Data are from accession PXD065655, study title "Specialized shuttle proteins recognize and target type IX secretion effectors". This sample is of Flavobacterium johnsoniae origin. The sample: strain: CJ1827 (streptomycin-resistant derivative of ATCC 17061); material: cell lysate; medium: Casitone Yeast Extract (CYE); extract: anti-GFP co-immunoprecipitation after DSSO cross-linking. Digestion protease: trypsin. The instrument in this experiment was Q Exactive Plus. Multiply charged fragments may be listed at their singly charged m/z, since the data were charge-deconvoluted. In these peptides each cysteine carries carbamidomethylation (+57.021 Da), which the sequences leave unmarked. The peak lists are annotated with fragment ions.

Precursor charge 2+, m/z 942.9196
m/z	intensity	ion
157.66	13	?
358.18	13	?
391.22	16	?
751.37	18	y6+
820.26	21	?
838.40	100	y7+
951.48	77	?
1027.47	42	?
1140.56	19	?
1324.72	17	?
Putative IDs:
1) M[Oxidation]KM[Oxidation]NFSFESSWSPFK, 0.60